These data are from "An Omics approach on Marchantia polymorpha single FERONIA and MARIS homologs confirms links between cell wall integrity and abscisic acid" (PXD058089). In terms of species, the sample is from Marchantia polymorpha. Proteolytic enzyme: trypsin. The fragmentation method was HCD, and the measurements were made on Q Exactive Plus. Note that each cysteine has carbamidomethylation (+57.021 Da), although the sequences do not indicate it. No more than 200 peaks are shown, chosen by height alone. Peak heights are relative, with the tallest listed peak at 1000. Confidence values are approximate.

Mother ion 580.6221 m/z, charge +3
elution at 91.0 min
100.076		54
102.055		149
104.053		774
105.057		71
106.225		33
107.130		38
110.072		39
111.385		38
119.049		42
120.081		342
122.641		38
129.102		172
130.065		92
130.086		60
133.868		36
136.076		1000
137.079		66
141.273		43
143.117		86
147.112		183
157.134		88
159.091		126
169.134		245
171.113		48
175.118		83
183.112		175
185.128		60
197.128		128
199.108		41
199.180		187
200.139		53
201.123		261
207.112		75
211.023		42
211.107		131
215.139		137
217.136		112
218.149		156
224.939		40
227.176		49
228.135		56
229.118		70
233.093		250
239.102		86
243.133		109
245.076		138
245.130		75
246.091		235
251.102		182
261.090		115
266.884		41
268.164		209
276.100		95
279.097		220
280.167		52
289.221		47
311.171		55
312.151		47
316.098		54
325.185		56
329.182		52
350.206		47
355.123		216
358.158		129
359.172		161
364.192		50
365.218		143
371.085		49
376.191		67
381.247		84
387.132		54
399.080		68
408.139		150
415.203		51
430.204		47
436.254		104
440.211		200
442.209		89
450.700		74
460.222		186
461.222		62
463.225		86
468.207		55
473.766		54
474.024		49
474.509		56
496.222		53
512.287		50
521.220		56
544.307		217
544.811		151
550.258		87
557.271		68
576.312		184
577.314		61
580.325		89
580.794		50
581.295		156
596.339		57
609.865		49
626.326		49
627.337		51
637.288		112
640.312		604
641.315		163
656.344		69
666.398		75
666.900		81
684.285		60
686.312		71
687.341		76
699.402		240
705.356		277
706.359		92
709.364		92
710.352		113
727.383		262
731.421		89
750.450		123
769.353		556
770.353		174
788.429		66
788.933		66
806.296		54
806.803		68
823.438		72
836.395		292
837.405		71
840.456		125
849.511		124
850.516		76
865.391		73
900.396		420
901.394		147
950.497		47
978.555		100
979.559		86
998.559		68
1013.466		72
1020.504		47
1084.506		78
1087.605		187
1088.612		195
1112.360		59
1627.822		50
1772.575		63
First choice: MNLTPVALMEGM(ox)AFAK, probability 0.99
Modifications: oxidation on M12
Chemical formula: C76H126N18O22S3
Calculated monoisotopic mass: 1738.8456 Da
Precursor mass error: -0.7 ppm
Explained intensity: 46%
Bonds covered: 13 of 15
Precursor neutral mass: 1738.844 Da
Order taken from the database: M1-N2, G11-M12
Matched peaks:
ion	m/z
Imm-E	102.055
Imm-M	104.053
Imm-M+i	105.057
Imm-F	120.081
y1-H2O	129.102
y1-NH3	130.086
y1	147.112
y3^2	183.112
y2-H2O	200.139
y2-NH3	201.123
y2	218.149
b2	246.091
internal PVA	268.164
internal GM(ox)A	276.100
internal NLT-H2O	311.171
y6-NH3^2	312.151
internal NLT	329.182
b3	359.172
y3	365.218
internal PVAL	381.247
y4	436.254
b4-H2O	442.209
y8^2	450.700
b4	460.222
b4+i	461.222
internal PVALM	512.287
b5	557.271
y6-CH4SO	576.312
y6-CH4SO+i	577.314
y6	640.312
y6+i	641.315
b6	656.344
y7-CH4SO	705.356
y7-CH4SO+i	706.359
b7-H2O	709.364
b7-NH3	710.352
b7	727.383
y7	769.353
y7+i	770.353
b8-NH3	823.438
y8-CH4SO	836.395
y8-CH4SO+i	837.405
b8	840.456
y8	900.396
y8+i	901.394
y9	1013.466
y10	1084.506